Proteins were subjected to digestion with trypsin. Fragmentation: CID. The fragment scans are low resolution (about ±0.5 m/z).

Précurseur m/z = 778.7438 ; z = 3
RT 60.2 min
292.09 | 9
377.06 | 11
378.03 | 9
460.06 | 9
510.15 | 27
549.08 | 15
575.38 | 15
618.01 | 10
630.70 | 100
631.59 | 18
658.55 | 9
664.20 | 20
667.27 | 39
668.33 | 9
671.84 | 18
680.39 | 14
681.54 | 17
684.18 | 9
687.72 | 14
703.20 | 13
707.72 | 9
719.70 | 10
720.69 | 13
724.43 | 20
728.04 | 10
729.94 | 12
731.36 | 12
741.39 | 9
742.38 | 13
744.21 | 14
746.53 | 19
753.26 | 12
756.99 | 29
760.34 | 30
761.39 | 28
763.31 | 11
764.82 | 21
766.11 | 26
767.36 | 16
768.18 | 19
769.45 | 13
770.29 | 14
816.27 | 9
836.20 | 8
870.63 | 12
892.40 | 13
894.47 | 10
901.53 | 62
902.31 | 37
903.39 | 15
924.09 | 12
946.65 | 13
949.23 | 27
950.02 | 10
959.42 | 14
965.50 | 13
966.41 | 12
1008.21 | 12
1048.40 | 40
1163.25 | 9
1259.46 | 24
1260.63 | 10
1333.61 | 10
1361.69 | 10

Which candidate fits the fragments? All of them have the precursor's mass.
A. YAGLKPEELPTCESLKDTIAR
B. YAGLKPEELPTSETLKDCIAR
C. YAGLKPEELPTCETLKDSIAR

YAGLKPEELPTCESLKDTIAR (A).

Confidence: 0.90
Fragment ions:
630.70  b6
901.53  y16^2
667.27  y12^2
760.34  b14^2
631.59  b6 isotope
575.38  y5
742.38  b7-NH3
965.50  y17^2
1333.61  y12
292.09  b3
741.39  b7-H2O